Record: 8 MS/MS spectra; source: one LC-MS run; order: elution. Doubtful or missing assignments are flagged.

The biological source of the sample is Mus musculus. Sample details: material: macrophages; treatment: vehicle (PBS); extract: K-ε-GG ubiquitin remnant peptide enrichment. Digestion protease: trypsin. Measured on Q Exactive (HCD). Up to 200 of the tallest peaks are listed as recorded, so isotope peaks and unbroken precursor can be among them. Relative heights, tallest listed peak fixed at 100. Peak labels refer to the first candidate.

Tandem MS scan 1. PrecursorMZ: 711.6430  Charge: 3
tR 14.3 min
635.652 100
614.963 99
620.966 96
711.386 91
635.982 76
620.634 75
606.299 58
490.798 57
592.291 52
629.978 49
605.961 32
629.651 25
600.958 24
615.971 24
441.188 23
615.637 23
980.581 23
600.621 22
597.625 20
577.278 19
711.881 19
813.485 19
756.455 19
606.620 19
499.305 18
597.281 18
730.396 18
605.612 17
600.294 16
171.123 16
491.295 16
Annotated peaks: no ion series assigned
Proposed sequence: unidentified

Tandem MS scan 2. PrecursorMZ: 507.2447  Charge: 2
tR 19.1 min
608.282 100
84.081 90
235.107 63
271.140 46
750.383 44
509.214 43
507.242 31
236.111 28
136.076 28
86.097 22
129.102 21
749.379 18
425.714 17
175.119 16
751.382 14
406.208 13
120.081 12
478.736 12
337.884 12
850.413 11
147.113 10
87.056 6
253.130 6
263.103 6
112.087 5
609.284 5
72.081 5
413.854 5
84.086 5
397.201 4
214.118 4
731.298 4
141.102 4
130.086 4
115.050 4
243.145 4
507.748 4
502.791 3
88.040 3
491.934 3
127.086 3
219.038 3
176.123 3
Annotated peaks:
y1 +R 175.119
y4 +SSC[Carbamidomethyl] 509.214
y5 +V 608.282
y6 +K[GG] 850.413
y6^2 425.714
b2 +YK[GG] 406.208
p^2 507.242
immonium V 72.081
immonium R-NH3 112.087
immonium Y 136.076
y1 iso1 176.123
p^2 iso1 507.748
y5 iso1 609.284
Proposed sequence: YK[GG]VSSC[Carbamidomethyl]R (moderate, 70%)

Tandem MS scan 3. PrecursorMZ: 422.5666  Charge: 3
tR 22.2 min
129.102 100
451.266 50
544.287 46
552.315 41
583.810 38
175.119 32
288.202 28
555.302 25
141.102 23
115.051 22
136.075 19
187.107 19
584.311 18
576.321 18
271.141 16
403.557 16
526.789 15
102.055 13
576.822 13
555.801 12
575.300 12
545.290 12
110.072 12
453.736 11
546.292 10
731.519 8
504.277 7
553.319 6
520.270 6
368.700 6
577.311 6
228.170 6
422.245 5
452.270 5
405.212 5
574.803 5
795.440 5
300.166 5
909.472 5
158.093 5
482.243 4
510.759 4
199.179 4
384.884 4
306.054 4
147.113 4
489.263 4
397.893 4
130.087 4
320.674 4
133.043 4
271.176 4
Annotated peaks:
y1 +R 175.119
y2 +I 288.202
y3 +Y 451.266
y4 +T 552.315
y6 +DK[GG] 909.472
y8^2 +KE 583.810
b2 +VK 228.170
y1-NH3 158.093
y2-NH3 271.176
y7-H2O^2 510.759
y8-H2O^2 574.803
y8-NH3^2 575.300
immonium E 102.055
immonium Y 136.075
y3 iso1 452.270
y4 iso1 553.319
y8^2 iso1 584.311
Proposed sequence: VKEDK[GG]TYIR (very strong, 98%)
Calculated mass: 1264.6775 Da; Precursor mass error: +0.3 ppm; Matched intensity: 39%; Bonds covered: 7 of 8

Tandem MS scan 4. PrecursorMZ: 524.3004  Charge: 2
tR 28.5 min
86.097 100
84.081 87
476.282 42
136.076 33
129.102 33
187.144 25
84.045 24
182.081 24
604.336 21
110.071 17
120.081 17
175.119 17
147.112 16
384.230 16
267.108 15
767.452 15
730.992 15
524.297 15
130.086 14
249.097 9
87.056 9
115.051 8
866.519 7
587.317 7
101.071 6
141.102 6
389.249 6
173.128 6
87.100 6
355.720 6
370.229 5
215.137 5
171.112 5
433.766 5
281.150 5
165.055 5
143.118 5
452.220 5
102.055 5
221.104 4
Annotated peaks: no ion series assigned
Proposed sequence: unknown

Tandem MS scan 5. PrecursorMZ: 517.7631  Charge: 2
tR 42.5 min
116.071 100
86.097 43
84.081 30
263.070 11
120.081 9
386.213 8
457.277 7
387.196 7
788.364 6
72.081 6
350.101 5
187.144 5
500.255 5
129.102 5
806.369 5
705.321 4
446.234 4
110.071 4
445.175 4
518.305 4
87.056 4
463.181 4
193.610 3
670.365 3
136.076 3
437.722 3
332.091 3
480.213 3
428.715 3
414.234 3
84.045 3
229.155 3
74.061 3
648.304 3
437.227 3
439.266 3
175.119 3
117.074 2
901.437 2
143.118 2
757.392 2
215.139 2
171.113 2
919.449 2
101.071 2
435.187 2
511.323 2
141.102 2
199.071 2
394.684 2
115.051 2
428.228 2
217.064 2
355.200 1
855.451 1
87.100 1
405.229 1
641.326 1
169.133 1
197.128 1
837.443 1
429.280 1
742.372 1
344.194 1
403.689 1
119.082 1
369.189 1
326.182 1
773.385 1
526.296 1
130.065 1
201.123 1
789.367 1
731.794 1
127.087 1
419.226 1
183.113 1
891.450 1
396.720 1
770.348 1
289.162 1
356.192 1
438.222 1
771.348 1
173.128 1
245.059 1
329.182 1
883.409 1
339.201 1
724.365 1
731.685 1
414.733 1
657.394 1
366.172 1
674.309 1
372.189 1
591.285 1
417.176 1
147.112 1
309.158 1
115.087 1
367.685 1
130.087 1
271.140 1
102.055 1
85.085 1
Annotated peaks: no ion series assigned
Proposed sequence: not identified

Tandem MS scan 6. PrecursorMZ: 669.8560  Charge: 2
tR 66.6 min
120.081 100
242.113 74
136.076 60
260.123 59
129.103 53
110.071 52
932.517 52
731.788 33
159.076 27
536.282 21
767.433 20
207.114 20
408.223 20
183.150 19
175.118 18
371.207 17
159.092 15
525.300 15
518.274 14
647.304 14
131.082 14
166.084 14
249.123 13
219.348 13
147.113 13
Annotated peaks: no ion series assigned
Proposed sequence: no peptide assigned

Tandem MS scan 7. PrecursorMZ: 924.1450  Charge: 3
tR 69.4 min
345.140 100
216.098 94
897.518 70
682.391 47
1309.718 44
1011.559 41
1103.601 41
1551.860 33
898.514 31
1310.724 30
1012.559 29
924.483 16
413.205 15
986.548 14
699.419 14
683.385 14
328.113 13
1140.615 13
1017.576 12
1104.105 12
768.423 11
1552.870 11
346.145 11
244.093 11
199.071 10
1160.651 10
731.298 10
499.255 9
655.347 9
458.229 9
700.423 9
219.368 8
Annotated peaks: no ion series assigned
Proposed sequence: none found

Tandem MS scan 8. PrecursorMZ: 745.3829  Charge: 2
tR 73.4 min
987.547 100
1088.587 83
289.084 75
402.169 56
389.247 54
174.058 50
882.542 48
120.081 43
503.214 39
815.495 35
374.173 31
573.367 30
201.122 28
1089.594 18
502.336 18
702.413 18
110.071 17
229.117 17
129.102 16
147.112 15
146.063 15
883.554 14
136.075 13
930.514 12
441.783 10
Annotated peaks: no ion series assigned
Proposed sequence: no confident match